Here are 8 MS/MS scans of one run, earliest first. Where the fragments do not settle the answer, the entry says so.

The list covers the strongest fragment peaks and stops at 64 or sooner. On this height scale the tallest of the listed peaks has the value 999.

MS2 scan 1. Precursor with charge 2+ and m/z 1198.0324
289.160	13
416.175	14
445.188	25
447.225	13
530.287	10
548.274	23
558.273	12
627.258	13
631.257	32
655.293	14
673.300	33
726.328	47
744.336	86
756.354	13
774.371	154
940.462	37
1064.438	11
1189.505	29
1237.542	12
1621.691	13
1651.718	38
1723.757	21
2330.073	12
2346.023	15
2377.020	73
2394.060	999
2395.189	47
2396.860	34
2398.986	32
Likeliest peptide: SVEEIDAPVSMANM(+15.99)MPETSAGGR
Match confidence: weak
Next best: SVEEIDAPVSMANMM(+15.99)PETSAGGR (weak); SVEEIDAPVSM(+15.99)ANMMPETSAGGR (very weak)
Neutral mass: 2394.050 Da
Marked peaks (first sequence):
289.160	13	y3
416.175	14	unassigned
445.188	25	b4
447.225	13	y5
530.287	10	unassigned
548.274	23	y6
558.273	12	b5
627.258	13	unassigned
631.257	32	unassigned
655.293	14	b6-18
673.300	33	b6
726.328	47	b7-18
744.336	86	b7
756.354	13	y8-18
774.371	154	y8
940.462	37	b9
1064.438	11	unassigned
1189.505	29	prec-17(2+)
1237.542	12	y12
1621.691	13	b15
1651.718	38	y16
1723.757	21	unassigned
2330.073	12	unassigned
2346.023	15	unassigned
2377.020	73	unassigned
2394.060	999	unassigned
2395.189	47	unassigned
2396.860	34	unassigned
2398.986	32	unassigned

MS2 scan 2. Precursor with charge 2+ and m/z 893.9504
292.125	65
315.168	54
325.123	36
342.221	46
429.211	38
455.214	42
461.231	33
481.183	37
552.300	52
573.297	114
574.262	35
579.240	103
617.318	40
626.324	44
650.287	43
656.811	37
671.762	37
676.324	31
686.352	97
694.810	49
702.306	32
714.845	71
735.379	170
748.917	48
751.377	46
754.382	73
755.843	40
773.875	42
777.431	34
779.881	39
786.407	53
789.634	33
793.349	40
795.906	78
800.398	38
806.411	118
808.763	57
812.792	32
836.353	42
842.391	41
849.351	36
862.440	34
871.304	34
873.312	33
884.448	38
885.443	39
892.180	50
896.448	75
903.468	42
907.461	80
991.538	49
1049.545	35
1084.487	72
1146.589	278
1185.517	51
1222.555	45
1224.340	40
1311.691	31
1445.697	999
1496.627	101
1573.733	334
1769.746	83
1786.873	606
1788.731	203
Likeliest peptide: LVEPDSPAATAGLFAGDR
Match confidence: strong
Monoisotopic mass: 1785.8897 Da
Precursor error: -1.9 ppm
Bond coverage: 7 of 17
Neutral mass: 1785.886 Da
Marked peaks:
292.125	65	unassigned
315.168	54	int AATA
325.123	36	unassigned
342.221	46	unassigned
429.211	38	unassigned
455.214	42	unassigned
461.231	33	unassigned
481.183	37	unassigned
552.300	52	unassigned
573.297	114	unassigned
574.262	35	unassigned
579.240	103	unassigned
617.318	40	y13(2+)
626.324	44	unassigned
650.287	43	unassigned
656.811	37	unassigned
671.762	37	unassigned
676.324	31	unassigned
686.352	97	unassigned
694.810	49	unassigned
702.306	32	unassigned
714.845	71	y15-17(2+)
735.379	170	y7
748.917	48	unassigned
751.377	46	unassigned
754.382	73	unassigned
755.843	40	unassigned
773.875	42	unassigned
777.431	34	unassigned
779.881	39	unassigned
786.407	53	unassigned
789.634	33	unassigned
793.349	40	unassigned
795.906	78	unassigned
800.398	38	unassigned
806.411	118	y8
808.763	57	unassigned
812.792	32	unassigned
836.353	42	unassigned
842.391	41	unassigned
849.351	36	unassigned
862.440	34	b9-18
871.304	34	unassigned
873.312	33	unassigned
884.448	38	unassigned
885.443	39	prec-17(2+)
892.180	50	unassigned
896.448	75	unassigned
903.468	42	unassigned
907.461	80	y9
991.538	49	unassigned
1049.545	35	y11
1084.487	72	unassigned
1146.589	278	y12
1185.517	51	unassigned
1222.555	45	unassigned
1224.340	40	unassigned
1311.691	31	unassigned
1445.697	999	y15
1496.627	101	unassigned
1573.733	334	unassigned
1769.746	83	unassigned
1786.873	606	unassigned
1788.731	203	unassigned

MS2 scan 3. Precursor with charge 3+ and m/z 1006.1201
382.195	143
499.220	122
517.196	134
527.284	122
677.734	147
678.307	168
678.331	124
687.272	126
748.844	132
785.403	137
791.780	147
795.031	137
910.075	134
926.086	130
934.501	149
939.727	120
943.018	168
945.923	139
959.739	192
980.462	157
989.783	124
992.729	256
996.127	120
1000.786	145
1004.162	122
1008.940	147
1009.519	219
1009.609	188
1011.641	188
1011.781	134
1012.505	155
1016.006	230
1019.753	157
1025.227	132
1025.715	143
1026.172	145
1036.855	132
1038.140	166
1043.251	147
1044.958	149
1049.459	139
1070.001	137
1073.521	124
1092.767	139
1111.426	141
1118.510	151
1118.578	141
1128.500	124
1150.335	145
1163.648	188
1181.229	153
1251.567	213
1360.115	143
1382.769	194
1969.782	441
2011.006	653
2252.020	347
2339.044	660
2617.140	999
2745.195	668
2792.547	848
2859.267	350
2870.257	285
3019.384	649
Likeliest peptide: SAIQDYSDEGTHQYDMQIVM(+15.99)NLNTVK
Match confidence: strong
Monoisotopic mass: 3015.3590 Da
Precursor error: -6.8 ppm
Bond coverage: 8 of 25
Neutral mass: 3015.338 Da
Marked peaks:
382.195	143	unassigned
499.220	122	unassigned
517.196	134	unassigned
527.284	122	unassigned
677.734	147	unassigned
678.307	168	b6
678.331	124	unassigned
687.272	126	unassigned
748.844	132	unassigned
785.403	137	unassigned
791.780	147	unassigned
795.031	137	unassigned
910.075	134	unassigned
926.086	130	unassigned
934.501	149	y8
939.727	120	unassigned
943.018	168	unassigned
945.923	139	unassigned
959.739	192	unassigned
980.462	157	unassigned
989.783	124	unassigned
992.729	256	unassigned
996.127	120	unassigned
1000.786	145	unassigned
1004.162	122	unassigned
1008.940	147	unassigned
1009.519	219	unassigned
1009.609	188	unassigned
1011.641	188	unassigned
1011.781	134	unassigned
1012.505	155	unassigned
1016.006	230	unassigned
1019.753	157	unassigned
1025.227	132	unassigned
1025.715	143	unassigned
1026.172	145	unassigned
1036.855	132	unassigned
1038.140	166	unassigned
1043.251	147	unassigned
1044.958	149	unassigned
1049.459	139	unassigned
1070.001	137	unassigned
1073.521	124	unassigned
1092.767	139	unassigned
1111.426	141	unassigned
1118.510	151	unassigned
1118.578	141	unassigned
1128.500	124	unassigned
1150.335	145	unassigned
1163.648	188	unassigned
1181.229	153	unassigned
1251.567	213	y21(2+)
1360.115	143	unassigned
1382.769	194	unassigned
1969.782	441	b17
2011.006	653	unassigned
2252.020	347	y19
2339.044	660	y20
2617.140	999	y22
2745.195	668	y23
2792.547	848	unassigned
2859.267	350	unassigned
2870.257	285	b25
3019.384	649	unassigned

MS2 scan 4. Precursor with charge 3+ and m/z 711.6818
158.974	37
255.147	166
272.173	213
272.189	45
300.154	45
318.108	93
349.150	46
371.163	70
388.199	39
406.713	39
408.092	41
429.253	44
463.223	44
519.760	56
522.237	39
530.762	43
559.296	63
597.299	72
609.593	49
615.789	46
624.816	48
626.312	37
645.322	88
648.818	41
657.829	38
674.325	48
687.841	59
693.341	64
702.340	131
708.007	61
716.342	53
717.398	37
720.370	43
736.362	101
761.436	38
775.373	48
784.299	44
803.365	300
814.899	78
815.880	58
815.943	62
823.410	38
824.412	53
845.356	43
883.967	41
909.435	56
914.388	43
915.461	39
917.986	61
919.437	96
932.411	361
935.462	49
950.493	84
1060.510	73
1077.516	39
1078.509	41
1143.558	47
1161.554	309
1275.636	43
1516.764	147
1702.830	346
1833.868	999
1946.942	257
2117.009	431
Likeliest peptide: WIMGEIELTKEDEMPVGR
Match confidence: very strong
Monoisotopic mass: 2132.0282 Da
Precursor error: -2.2 ppm
Bond coverage: 11 of 17
Neutral mass: 2132.024 Da
Marked peaks:
158.974	37	unassigned
255.147	166	unassigned
272.173	213	a2
272.189	45	unassigned
300.154	45	int GEI
318.108	93	int MGE
349.150	46	unassigned
371.163	70	unassigned
388.199	39	unassigned
406.713	39	unassigned
408.092	41	unassigned
429.253	44	unassigned
463.223	44	unassigned
519.760	56	unassigned
522.237	39	y9-17(2+)
530.762	43	y9(2+)
559.296	63	y5
597.299	72	unassigned
609.593	49	unassigned
615.789	46	unassigned
624.816	48	unassigned
626.312	37	unassigned
645.322	88	unassigned
648.818	41	unassigned
657.829	38	unassigned
674.325	48	unassigned
687.841	59	unassigned
693.341	64	y12-18(2+)
702.340	131	y12(2+)
708.007	61	unassigned
716.342	53	unassigned
717.398	37	unassigned
720.370	43	unassigned
736.362	101	unassigned
761.436	38	unassigned
775.373	48	unassigned
784.299	44	unassigned
803.365	300	y7
814.899	78	y14-17(2+)
815.880	58	unassigned
815.943	62	unassigned
823.410	38	y14(2+)
824.412	53	unassigned
845.356	43	unassigned
883.967	41	unassigned
909.435	56	unassigned
914.388	43	y8-18
915.461	39	unassigned
917.986	61	unassigned
919.437	96	unassigned
932.411	361	y8
935.462	49	unassigned
950.493	84	unassigned
1060.510	73	y9
1077.516	39	unassigned
1078.509	41	unassigned
1143.558	47	y10-18
1161.554	309	y10
1275.636	43	unassigned
1516.764	147	y13
1702.830	346	y15
1833.868	999	y16
1946.942	257	y17
2117.009	431	unassigned

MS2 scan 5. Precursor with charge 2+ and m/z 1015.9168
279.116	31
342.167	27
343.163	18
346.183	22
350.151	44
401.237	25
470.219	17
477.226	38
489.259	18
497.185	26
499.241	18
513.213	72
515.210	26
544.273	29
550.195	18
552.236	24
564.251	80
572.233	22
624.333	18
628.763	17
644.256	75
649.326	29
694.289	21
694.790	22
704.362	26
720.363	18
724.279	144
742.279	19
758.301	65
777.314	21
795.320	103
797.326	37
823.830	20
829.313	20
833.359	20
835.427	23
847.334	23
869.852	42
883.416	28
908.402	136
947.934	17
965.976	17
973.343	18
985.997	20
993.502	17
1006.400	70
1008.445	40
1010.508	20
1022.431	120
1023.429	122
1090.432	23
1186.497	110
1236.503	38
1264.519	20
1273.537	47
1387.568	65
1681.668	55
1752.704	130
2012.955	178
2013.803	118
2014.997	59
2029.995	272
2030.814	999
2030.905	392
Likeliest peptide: MFAYMNSYDLAC(+57.02)SMGGGR
Match confidence: very strong
Monoisotopic mass: 2029.8155 Da
Precursor error: +1.8 ppm
Bond coverage: 13 of 17
Neutral mass: 2029.819 Da
Marked peaks:
279.116	31	b2
342.167	27	unassigned
343.163	18	unassigned
346.183	22	y4
350.151	44	b3
401.237	25	unassigned
470.219	17	unassigned
477.226	38	y5
489.259	18	unassigned
497.185	26	unassigned
499.241	18	unassigned
513.213	72	b4
515.210	26	unassigned
544.273	29	unassigned
550.195	18	unassigned
552.236	24	unassigned
564.251	80	y6
572.233	22	unassigned
624.333	18	unassigned
628.763	17	unassigned
644.256	75	b5
649.326	29	unassigned
694.289	21	y13(2+)
694.790	22	y13(2+) isotope
704.362	26	unassigned
720.363	18	unassigned
724.279	144	y7
742.279	19	unassigned
758.301	65	b6
777.314	21	y8-18
795.320	103	y8
797.326	37	unassigned
823.830	20	unassigned
829.313	20	unassigned
833.359	20	unassigned
835.427	23	unassigned
847.334	23	unassigned
869.852	42	unassigned
883.416	28	unassigned
908.402	136	y9
947.934	17	unassigned
965.976	17	unassigned
973.343	18	unassigned
985.997	20	unassigned
993.502	17	unassigned
1006.400	70	y10-17
1008.445	40	unassigned
1010.508	20	unassigned
1022.431	120	unassigned
1023.429	122	y10
1090.432	23	unassigned
1186.497	110	y11
1236.503	38	b10
1264.519	20	unassigned
1273.537	47	y12
1387.568	65	y13
1681.668	55	y15
1752.704	130	y16
2012.955	178	unassigned
2013.803	118	unassigned
2014.997	59	unassigned
2029.995	272	unassigned
2030.814	999	prec
2030.905	392	unassigned

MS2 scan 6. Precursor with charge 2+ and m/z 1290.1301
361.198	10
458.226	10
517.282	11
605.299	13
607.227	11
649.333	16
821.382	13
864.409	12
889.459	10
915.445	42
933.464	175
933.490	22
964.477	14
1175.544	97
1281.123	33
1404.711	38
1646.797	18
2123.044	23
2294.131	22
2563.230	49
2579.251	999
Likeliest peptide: ATDGIFTNIPFNIPDVSEMGVWR
Match confidence: strong
Monoisotopic mass: 2578.2526 Da
Precursor error: -2.7 ppm
Bond coverage: 7 of 22
Neutral mass: 2578.246 Da
Marked peaks:
361.198	10	y2
458.226	10	b5
517.282	11	y4
605.299	13	b6
607.227	11	unassigned
649.333	16	unassigned
821.382	13	unassigned
864.409	12	y7
889.459	10	unassigned
915.445	42	b9-18
933.464	175	b9
933.490	22	unassigned
964.477	14	unassigned
1175.544	97	y10
1281.123	33	prec-18(2+)
1404.711	38	b13
1646.797	18	y14
2123.044	23	unassigned
2294.131	22	unassigned
2563.230	49	unassigned
2579.251	999	prec

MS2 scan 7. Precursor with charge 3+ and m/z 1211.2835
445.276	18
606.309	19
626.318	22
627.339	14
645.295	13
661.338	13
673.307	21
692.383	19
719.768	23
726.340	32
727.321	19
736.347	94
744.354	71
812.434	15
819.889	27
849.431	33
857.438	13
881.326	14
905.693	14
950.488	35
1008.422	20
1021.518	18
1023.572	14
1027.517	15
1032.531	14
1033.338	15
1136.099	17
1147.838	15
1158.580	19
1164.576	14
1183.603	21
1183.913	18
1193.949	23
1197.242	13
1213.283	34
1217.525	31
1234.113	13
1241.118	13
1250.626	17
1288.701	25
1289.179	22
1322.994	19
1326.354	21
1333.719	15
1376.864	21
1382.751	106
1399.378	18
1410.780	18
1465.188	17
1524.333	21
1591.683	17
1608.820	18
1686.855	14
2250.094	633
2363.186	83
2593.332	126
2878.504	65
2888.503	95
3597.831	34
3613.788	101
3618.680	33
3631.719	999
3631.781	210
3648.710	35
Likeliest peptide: LDVGSNSAPTLTILPPSSEELSSTTIATLMC(+57.02)LANK
Match confidence: strong
Monoisotopic mass: 3630.8372 Da
Precursor error: -2.4 ppm
Bond coverage: 11 of 34
Neutral mass: 3630.829 Da
Marked peaks:
445.276	18	y4
606.309	19	unassigned
626.318	22	unassigned
627.339	14	unassigned
645.295	13	unassigned
661.338	13	unassigned
673.307	21	b7
692.383	19	unassigned
719.768	23	unassigned
726.340	32	b8-18
727.321	19	b8-17
736.347	94	y6
744.354	71	b8
812.434	15	y15(2+)
819.889	27	unassigned
849.431	33	y7
857.438	13	unassigned
881.326	14	unassigned
905.693	14	unassigned
950.488	35	y8
1008.422	20	unassigned
1021.518	18	y9
1023.572	14	unassigned
1027.517	15	unassigned
1032.531	14	unassigned
1033.338	15	unassigned
1136.099	17	unassigned
1147.838	15	unassigned
1158.580	19	unassigned
1164.576	14	unassigned
1183.603	21	unassigned
1183.913	18	unassigned
1193.949	23	unassigned
1197.242	13	unassigned
1213.283	34	unassigned
1217.525	31	unassigned
1234.113	13	unassigned
1241.118	13	unassigned
1250.626	17	unassigned
1288.701	25	unassigned
1289.179	22	y24(2+)
1322.994	19	unassigned
1326.354	21	unassigned
1333.719	15	unassigned
1376.864	21	unassigned
1382.751	106	b14
1399.378	18	unassigned
1410.780	18	unassigned
1465.188	17	unassigned
1524.333	21	unassigned
1591.683	17	unassigned
1608.820	18	unassigned
1686.855	14	unassigned
2250.094	633	y21
2363.186	83	y22
2593.332	126	b26-18
2878.504	65	b29-18
2888.503	95	y27
3597.831	34	unassigned
3613.788	101	unassigned
3618.680	33	unassigned
3631.719	999	unassigned
3631.781	210	unassigned
3648.710	35	unassigned

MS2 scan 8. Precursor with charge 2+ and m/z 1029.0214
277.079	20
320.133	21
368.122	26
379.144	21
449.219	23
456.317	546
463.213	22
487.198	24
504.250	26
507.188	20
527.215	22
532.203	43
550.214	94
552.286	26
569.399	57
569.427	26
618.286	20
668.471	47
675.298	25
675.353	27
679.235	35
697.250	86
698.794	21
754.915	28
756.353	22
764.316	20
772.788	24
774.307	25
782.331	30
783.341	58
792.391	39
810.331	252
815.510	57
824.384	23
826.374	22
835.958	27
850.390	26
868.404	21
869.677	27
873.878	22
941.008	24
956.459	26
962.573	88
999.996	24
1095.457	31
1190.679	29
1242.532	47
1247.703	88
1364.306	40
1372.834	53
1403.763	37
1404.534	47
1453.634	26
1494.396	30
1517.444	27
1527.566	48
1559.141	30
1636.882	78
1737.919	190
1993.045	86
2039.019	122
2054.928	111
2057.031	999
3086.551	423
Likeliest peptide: DGFTEM(+15.99)LGDLFM(+15.99)VLPVIK
Match confidence: very strong
Monoisotopic mass: 2056.0261 Da
Precursor error: +1.0 ppm
Bond coverage: 11 of 17
Neutral mass: 2056.028 Da
Marked peaks:
277.079	20	unassigned
320.133	21	unassigned
368.122	26	unassigned
379.144	21	unassigned
449.219	23	unassigned
456.317	546	y4
463.213	22	unassigned
487.198	24	unassigned
504.250	26	unassigned
507.188	20	unassigned
527.215	22	unassigned
532.203	43	b5-18
550.214	94	b5
552.286	26	unassigned
569.399	57	y5
569.427	26	unassigned
618.286	20	unassigned
668.471	47	y6
675.298	25	unassigned
675.353	27	unassigned
679.235	35	b6-18
697.250	86	b6
698.794	21	unassigned
754.915	28	unassigned
756.353	22	unassigned
764.316	20	unassigned
772.788	24	unassigned
774.307	25	unassigned
782.331	30	unassigned
783.341	58	unassigned
792.391	39	unassigned
810.331	252	b7
815.510	57	y7
824.384	23	unassigned
826.374	22	unassigned
835.958	27	unassigned
850.390	26	unassigned
868.404	21	unassigned
869.677	27	unassigned
873.878	22	unassigned
941.008	24	unassigned
956.459	26	unassigned
962.573	88	y8
999.996	24	unassigned
1095.457	31	b10
1190.679	29	y10
1242.532	47	b11
1247.703	88	y11
1364.306	40	unassigned
1372.834	53	unassigned
1403.763	37	unassigned
1404.534	47	unassigned
1453.634	26	unassigned
1494.396	30	unassigned
1517.444	27	unassigned
1527.566	48	unassigned
1559.141	30	unassigned
1636.882	78	y14
1737.919	190	y15
1993.045	86	unassigned
2039.019	122	unassigned
2054.928	111	unassigned
2057.031	999	prec
3086.551	423	unassigned

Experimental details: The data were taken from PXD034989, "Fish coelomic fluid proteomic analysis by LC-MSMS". Cleavage enzyme: trypsin. Spectrometer: timsTOF Pro.